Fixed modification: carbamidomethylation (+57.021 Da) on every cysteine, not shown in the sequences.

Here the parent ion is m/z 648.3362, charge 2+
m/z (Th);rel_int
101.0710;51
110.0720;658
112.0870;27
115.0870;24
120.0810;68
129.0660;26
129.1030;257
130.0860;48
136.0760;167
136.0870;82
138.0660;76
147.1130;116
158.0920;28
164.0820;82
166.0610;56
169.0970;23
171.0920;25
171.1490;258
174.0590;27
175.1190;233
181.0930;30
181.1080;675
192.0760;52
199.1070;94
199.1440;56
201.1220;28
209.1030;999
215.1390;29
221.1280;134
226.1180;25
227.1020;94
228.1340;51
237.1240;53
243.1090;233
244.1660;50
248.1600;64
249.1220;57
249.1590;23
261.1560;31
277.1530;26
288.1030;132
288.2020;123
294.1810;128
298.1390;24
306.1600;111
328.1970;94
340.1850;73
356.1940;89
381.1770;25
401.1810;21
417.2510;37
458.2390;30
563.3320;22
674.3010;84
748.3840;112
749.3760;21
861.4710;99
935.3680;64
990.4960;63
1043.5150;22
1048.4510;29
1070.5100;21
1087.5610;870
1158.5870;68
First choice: HAPEITTEELR
ID confidence: confident
Close rivals: none found
Calculated mass: 1294.6517 Da
Error: +4.7 ppm
Explained intensity: 59%
Bond coverage: 8 of 10
Organism: Neurospora crassa
Neutral mass: 1294.658 Da
Termini: one end was not made by the enzyme
Order taken from the database: T6-E8
Explained peaks: 175.12 y1, 288.20 y2, 417.25 y3, 748.38 y6, 861.47 y7, 990.50 y8, 1087.56 y9, 1158.59 y10, 209.10 b2, 306.16 b3, 158.09 y1-NH3, 181.11 a2, 169.10 int AP, 199.11 int PE-CO, 215.14 int IT, 227.10 int PE, 298.14 int APE, 340.19 int PEI, 110.07 immonium H, 112.09 immonium R-NH3

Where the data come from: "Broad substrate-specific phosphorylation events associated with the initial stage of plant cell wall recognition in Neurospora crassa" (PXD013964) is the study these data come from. Species of origin: Neurospora crassa. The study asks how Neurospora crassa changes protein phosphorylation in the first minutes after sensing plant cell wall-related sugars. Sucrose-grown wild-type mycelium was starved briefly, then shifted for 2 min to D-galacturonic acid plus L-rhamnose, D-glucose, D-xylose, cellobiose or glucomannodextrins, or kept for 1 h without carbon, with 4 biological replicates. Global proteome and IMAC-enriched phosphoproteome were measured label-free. Conditions of this sample: strain: FGSC 2489; genotype: wild type; medium: Vogel's salts, pre-grown on 2% sucrose; treatment: glucomannodextrins; dose: 2 mM; time: 2 minute. The sample was digested using trypsin. Mass spectrometer used: Q Exactive.